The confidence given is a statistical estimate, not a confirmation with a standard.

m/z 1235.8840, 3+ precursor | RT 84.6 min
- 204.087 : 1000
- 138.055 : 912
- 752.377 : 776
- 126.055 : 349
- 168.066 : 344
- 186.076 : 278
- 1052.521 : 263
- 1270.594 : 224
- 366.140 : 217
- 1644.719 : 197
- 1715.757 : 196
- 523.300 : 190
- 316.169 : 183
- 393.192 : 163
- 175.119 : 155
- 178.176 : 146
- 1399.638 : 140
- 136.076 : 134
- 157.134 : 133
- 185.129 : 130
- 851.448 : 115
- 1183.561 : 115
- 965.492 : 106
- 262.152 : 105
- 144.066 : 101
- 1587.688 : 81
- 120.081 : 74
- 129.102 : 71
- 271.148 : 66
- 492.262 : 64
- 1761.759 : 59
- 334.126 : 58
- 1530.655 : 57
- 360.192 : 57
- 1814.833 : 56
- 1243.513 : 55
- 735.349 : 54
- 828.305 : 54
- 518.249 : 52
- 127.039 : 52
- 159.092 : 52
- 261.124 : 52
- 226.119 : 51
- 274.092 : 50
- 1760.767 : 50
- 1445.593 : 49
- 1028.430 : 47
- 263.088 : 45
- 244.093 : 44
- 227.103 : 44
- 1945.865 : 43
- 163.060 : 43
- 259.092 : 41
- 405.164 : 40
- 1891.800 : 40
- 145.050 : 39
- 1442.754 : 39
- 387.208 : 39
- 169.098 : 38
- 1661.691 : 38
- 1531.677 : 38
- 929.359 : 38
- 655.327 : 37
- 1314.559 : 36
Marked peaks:
175.119,y1 +R
262.152,y2 +S
393.192,y3 +M
492.262,y4 +V
655.327,y5 +Y
752.377,y6 +P
851.448,y7 +V
965.492,y8 +N
1052.521,y9 +S
1183.561,y10 +M
1270.594,y11 +S
1399.638,y12 +E
1587.688,y14 +GM
1644.719,y15 +G
1715.757,y16 +A
1814.833,y17 +V
1945.865,y18 +M
185.129,b2 +AI
316.169,b3 +M
518.249,b5 +MA
1661.691,b15
1760.767,b16 +V
1891.800,b17 +M
735.349,y6-NH3
157.134,a2
244.093,int(QD)
261.124,int(PY)
263.088,int(MM)
334.126,int(MMA)
360.192,int(VPY)
405.164,int(LMC[Carbamidomethyl])
136.076,immonium Y
1761.759,b16 isotope
Proposed peptides: {"AIMMASQSLMC[Carbamidomethyl]GHQDVMVAGGMESMSNVPYVMSR": "secure"}
Molecular formula: C151H249N43O49S8
Monoisotopic mass: 3704.6080 Da
Cleavages seen: 21 of 33
Taxon: Mus musculus
Precursor neutral mass: 3704.630 Da

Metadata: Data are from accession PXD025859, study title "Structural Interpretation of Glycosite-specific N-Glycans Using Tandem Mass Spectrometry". Sample details: organism: Mus musculus; material: brain; treatment: untreated; extract: MAX glycopeptide enrichment. Proteolysis: trypsin. Instrument and fragmentation method: Orbitrap Fusion Lumos, HCD.